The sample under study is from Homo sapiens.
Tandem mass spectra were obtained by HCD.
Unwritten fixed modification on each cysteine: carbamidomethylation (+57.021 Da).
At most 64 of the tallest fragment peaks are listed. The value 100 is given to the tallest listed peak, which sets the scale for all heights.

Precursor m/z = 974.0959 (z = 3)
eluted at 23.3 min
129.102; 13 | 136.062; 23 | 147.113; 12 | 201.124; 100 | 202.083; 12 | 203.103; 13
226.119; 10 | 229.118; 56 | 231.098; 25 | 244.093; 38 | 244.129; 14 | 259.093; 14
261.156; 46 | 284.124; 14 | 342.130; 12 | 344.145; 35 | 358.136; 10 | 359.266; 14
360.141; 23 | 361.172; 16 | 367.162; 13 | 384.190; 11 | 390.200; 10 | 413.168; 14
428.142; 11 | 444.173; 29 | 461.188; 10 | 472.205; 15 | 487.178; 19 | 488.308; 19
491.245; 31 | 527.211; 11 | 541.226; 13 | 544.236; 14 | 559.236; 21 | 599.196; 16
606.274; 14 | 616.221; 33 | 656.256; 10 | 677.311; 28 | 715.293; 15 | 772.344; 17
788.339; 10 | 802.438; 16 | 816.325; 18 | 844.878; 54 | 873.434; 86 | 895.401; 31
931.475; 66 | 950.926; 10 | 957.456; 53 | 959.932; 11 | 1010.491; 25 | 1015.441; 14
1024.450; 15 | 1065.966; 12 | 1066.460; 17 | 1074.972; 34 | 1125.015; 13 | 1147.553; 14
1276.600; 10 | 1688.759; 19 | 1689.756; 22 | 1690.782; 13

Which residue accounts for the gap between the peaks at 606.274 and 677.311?
The gap comes to 71.037. The residue that fits is alanine (A), residue mass 71.037.

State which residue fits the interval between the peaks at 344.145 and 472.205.
A gap of 128.060 fits glutamine (Q), residue mass 128.059.

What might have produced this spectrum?
DLDQSNVTEETPEGEEHHPVADTENK
P(correct): 99%

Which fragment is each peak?
147.113 y1, 261.156 y2, 390.200 y3, 491.245 y4, 606.274 y5, 677.311 y6, 873.434 y8, 1010.491 y9, 1147.553 y10, 1276.600 y11, 1688.759 y15, 844.878 y15++, 895.401 y16++, 959.932 y17++, 1024.450 y18++, 1074.972 y19++, 229.118 b2, 344.145 b3, 472.205 b4, 559.236 b5, 772.344 b7, 129.102 y1-H2O, 244.129 y2-NH3, 950.926 y17-H2O++, 1065.966 y19-H2O++, 1066.460 y19-NH3++, 541.226 b5-H2O, 656.256 b6-NH3, 201.124 a2, 202.083 internal SN, 203.103 internal TE-CO, 231.098 internal TE, 244.093 internal DQ, 259.093 internal EE, 284.124 internal PEG, 342.130 internal TEE-H2O, 360.141 internal TEE, 413.168 internal PEGE, 461.188 internal TEET, 1689.756 y15 M+1

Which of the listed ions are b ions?
b2, b3, b4, b5 and b7.

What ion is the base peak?
m/z 201.124 is labelled a2, which refers to the first 2 residues (DL), charge 1+, minus CO.

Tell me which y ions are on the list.
y1, y2, y3, y4, y5, y6, y8, y9, y10, y11, y15, y16, y17, y18 and y19.

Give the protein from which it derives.
SERPINE1 mRNA-binding protein 1 (SERBP1, Q8NC51), residues 248 to 273.